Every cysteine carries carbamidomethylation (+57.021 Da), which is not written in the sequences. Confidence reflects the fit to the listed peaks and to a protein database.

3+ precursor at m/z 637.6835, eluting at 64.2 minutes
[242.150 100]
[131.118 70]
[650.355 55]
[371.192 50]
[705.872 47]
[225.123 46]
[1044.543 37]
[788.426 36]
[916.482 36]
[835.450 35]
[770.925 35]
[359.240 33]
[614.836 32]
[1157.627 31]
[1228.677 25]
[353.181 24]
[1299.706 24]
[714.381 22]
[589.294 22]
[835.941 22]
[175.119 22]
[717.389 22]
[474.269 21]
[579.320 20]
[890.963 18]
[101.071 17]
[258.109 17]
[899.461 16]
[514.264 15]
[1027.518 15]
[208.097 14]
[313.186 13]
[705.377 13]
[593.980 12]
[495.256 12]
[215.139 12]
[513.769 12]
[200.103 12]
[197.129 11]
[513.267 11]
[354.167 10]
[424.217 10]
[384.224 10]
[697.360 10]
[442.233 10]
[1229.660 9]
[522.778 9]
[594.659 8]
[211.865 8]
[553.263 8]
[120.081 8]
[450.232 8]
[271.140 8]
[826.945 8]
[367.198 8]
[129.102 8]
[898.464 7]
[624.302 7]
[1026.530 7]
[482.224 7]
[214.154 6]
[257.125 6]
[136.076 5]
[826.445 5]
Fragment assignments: 101.071: imm. Q, 175.119: y1, 200.103: internal-QA, 214.154: a2, 225.123: b2-NH3, 242.150: b2, 257.125: internal-QQ, 258.109: internal-QE, 271.140: internal-QAA, 313.186: internal-LQA, 353.181: b3-H2O, 354.167: b3-NH3, 359.240: y3, 371.192: b3, 384.224: internal-LQAA, 442.233: internal-ELQA, 450.232: y8-NH3²⁺, 474.269: y4, 513.769: y9-H2O²⁺, 514.264: y9-NH3²⁺, 522.778: y9²⁺, 579.320: y10²⁺, 589.294: y5, 614.836: y11²⁺, 650.355: y12²⁺, 705.377: y13-H2O²⁺, 705.872: y13-NH3²⁺, 714.381: y13²⁺, 717.389: y6, 770.925: y14²⁺, 788.426: y7, 826.445: y15-H2O²⁺, 826.945: y15-H2O²⁺ 13C, 835.450: y15²⁺, 890.963: y16-NH3²⁺, 916.482: y8, 1026.530: y9-H2O, 1027.518: y9-NH3, 1044.543: y9, 1157.627: y10, 1228.677: y11, 1299.706: y12
Possible peptides:
#1 LQELQAALQQAKDDLAR | 0.99
Modifications: none; Matched intensity: 78%; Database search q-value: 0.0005; Neutral mass: 1910.029 Da; Residues whose order the peaks leave open: L1-Q2, L15-A16

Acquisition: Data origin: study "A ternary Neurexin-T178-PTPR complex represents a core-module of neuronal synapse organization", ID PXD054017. Species in the dataset: Mus musculus and Rattus norvegicus. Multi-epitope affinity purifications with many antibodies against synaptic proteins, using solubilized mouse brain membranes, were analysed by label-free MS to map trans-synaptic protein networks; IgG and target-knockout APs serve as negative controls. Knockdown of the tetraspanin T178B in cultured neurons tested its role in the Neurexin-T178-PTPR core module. Experimental condition: genotype: T178B knockdown (shRNA); treatment: affinity purification with anti-PTPRS; method: Q Exactive HF-X, HCD top25. Digested with trypsin.